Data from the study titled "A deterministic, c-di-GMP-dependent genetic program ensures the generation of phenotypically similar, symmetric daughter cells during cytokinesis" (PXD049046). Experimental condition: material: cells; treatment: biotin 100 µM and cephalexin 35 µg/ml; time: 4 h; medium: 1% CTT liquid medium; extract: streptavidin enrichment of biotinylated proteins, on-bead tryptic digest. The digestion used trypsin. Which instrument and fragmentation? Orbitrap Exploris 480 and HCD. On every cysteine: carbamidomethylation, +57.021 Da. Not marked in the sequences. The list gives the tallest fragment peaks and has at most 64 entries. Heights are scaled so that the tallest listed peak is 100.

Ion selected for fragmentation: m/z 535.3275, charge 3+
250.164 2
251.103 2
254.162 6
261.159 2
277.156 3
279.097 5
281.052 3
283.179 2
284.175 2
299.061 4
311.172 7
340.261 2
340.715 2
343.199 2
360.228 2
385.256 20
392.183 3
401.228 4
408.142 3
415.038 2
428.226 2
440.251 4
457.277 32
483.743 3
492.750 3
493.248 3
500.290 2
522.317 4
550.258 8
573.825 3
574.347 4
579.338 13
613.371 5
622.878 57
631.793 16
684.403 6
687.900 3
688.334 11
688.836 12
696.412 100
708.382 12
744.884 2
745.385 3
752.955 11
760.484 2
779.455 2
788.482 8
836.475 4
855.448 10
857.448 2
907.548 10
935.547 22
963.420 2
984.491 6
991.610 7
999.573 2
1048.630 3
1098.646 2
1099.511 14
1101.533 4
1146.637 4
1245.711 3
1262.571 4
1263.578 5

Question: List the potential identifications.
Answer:
- VIFPRPPLAGVPNVK	0.99

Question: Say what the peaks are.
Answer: 254.16 is PR internal; 261.16 is IF internal; 311.17 is VPN internal; 343.20 is y3-NH3; 360.23 is b3; 401.23 is FPR internal; 440.25 is y4-NH3; 457.28 is b4; 574.35 is b11(2+); 622.88 is b12(2+); 684.40 is y7; 687.90 is y13-NH3(2+); 696.41 is y13(2+); 752.96 is y14(2+); 991.61 is b9; 1048.63 is b10
Likely also present: ILLYDEFEGHPLR (3+, m/z 534.62): 340.26 is b3; 385.26 is y3; 522.32 is y4; 579.34 is y5; 708.38 is y6; 855.45 is y7; 984.49 is y8; 1099.51 is y9; 1262.57 is y10